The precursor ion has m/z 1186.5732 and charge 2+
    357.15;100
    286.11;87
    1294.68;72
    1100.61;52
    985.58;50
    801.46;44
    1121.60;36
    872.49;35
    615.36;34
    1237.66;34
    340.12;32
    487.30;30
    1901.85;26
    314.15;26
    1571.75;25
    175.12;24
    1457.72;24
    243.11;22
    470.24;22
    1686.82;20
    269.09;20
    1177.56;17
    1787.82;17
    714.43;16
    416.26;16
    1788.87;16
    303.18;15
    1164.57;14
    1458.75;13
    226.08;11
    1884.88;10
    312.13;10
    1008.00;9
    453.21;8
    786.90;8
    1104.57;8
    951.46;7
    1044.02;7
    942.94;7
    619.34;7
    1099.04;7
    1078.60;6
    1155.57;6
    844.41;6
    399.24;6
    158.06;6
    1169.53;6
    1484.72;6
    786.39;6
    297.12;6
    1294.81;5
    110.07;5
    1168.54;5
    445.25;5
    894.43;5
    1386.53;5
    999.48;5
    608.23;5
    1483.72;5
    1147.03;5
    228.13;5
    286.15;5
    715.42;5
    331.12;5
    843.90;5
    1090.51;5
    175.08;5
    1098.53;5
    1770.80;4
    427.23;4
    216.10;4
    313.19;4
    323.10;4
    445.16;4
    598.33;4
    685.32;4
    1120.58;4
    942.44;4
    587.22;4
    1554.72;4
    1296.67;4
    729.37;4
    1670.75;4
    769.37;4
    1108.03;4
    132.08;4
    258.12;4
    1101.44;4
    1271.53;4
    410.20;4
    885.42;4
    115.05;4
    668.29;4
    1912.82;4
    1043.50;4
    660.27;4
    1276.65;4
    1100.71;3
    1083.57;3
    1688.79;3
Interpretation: (+43.01)-NQALNTDNYGHDLASVQALQR isolated at M+1
Match confidence: 90%
Could also be: none in contention
Molecular formula: C98H155N33O36; Theoretical neutral mass: 2370.1312 Da; Protein's organism: Homo sapiens; Measured neutral mass: 2371.132 Da (M+1 peak); Stretches of unproven order: N5-T6, N8-Y9
Fragment matches: 110.07 [H immonium]; 158.06 [b1]; 175.12 [y1]; 216.10 [int NT]; 228.13 [int LN]; 258.12 [a2]; 269.09 [b2-NH3]; 286.11 [b2]; 286.15 [y2-NH3]; 303.18 [y2]; 313.19 [int QAL]; 331.12 [int NTD]; 340.12 [b3-NH3]; 357.15 [b3]; 399.24 [y3-NH3]; 416.26 [y3]; 427.23 [int QALN]; 445.16 [int NTDN]; 453.21 [b4-NH3]; 470.24 [b4]; 487.30 [y4]; 598.33 [y5-NH3]; 615.36 [y5]; 619.34 [y11 2+]; 668.29 [b6-NH3]; 685.32 [b6]; 714.43 [y6]; 786.39 [y14 2+]; 786.90 [y14 2+ M+1]; 801.46 [y7]; 843.90 [y15 2+]; 844.41 [y15 2+ M+1]; 872.49 [y8]; 951.46 [y17 2+]; 985.58 [y9]; 999.48 [y18-NH3 2+]; 1008.00 [y18 2+]; 1083.57 [y10-NH3]; 1090.51 [b20-NH3 2+]; 1099.04 [y20-NH3 2+]; 1100.61 [y10]; 1177.56 [precursor-NH3 2+]; 1237.66 [y11]; 1294.68 [y12]; 1686.82 [y15]

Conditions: The sample was taken from Homo sapiens. Enzymatic digestion was performed using trypsin. Peptides were fragmented with HCD.